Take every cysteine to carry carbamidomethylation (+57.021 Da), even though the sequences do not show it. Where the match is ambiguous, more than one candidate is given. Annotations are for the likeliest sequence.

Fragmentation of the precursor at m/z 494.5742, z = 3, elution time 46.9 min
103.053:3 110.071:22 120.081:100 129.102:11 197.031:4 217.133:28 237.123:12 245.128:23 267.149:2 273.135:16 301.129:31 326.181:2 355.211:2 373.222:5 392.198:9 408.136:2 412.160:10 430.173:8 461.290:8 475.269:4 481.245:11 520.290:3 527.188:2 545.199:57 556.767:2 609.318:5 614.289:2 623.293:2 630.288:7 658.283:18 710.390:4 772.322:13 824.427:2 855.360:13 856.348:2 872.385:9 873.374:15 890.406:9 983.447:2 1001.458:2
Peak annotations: 110.071 (immonium H) | 120.081 (immonium F) | 217.133 (internal PF-CO) | 237.123 (y(2)+) | 245.128 (internal PF) | 273.135 (a(2)+) | 301.129 (b(2)+) | 373.222 (internal KPF) | 392.198 (internal PFF) | 412.160 (b(3)-H2O+) | 430.173 (b(3)+) | 481.245 (y(4)+) | 520.290 (internal KPFF) | 527.188 (b(4)-H2O+) | 545.199 (b(4)+) | 614.289 (b(10)-H2O++) | 623.293 (b(10)++) | 630.288 (a(5)+) | 658.283 (b(5)+) | 710.390 (y(6)+) | 772.322 (b(6)+) | 824.427 (y(7)+) | 855.360 (b(7)-H2O+) | 856.348 (b(7)-NH3+) | 873.374 (b(7)+) | 983.447 (b(8)-H2O+) | 1001.458 (b(8)+)
Leading candidate: HYEDLNTKPFFA
ID confidence: 0.99
Mods: none
Molecular formula: C70H96N16O20
Calculated mass: 1480.6987 Da
Error: +1.4 ppm
Matched intensity: 87%
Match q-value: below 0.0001
Taxon: Sordaria macrospora
Termini: one end was not made by the enzyme
Order not shown by the fragments: H1-Y2, P9-F10, F11-A12

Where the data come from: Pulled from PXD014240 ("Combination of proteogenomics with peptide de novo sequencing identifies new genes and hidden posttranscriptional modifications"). Taxon: Sordaria macrospora. Recorded for this sample: strain: R19027 (wild type); genotype: wild type; genome: PRJNA391581; material: mycelium; time: 7 days; medium: BMM liquid medium; method: trypsin digestion, pH 8. Proteolytic enzyme: trypsin.